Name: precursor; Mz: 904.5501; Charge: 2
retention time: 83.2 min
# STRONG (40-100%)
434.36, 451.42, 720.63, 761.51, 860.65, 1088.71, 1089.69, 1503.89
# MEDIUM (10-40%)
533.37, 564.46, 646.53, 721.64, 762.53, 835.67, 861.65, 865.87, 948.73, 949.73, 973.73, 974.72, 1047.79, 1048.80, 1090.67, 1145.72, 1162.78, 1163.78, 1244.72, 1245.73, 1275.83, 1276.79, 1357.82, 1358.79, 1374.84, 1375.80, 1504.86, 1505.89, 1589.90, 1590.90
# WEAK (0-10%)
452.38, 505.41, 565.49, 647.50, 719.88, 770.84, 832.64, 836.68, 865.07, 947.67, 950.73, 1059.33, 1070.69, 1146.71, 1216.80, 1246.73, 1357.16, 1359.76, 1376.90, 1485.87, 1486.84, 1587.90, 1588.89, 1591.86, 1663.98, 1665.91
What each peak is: 451.42 y1; 564.46 y2; 720.63 y4; 835.67 y5; 948.73 y6; 1047.79 y7; 1162.78 y8; 1275.83 y9; 1374.84 y10; 434.36 b1; 533.37 b2; 646.53 b3; 761.51 b4; 860.65 b5; 973.73 b6; 1088.71 b7; 1145.72 b8; 1244.72 b9; 1357.82 b10; 1070.69 b7-H2O; 505.41 a2; 832.64 a5; 1216.80 a9; 452.38 y1 M+1; 565.49 y2 M+1; 647.50 b3 M+1; 721.64 y4 M+1; 762.53 b4 M+1; 836.68 y5 M+1; 861.65 b5 M+1; 949.73 y6 M+1; 974.72 b6 M+1; 1048.80 y7 M+1; 1089.69 b7 M+1; 1146.71 b8 M+1; 1163.78 y8 M+1; 1245.73 b9 M+1; 1276.79 y9 M+1; 1358.79 b10 M+1; 1375.80 y10 M+1
Possible identities:
1) [iTRAQ8plex]-EVLDVLDGVLK[iTRAQ8plex] (confident, 99%)
PTMs: an iTRAQ 8-plex tag on the N-terminus and an iTRAQ 8-plex tag on K11
Molecular formula: C68[13C]14H142N18[15N]2O24
Monoisotopic mass: 1807.0916 Da
Share of listed intensity explained: 80%
Backbone bonds with an ion: 10 of 10
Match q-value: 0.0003
From protein: Small ribosomal subunit protein mS27 (Mrps27, D4A3E8)
Residues: 278-288
Neutral mass: 1807.086 Da

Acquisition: Sample species: Rattus rattus. Proteins were subjected to digestion with trypsin. The peptide ions were fragmented by CID; the mass spectrometer was LTQ Orbitrap Velos. The fragment scans are low resolution (about ±0.5 m/z).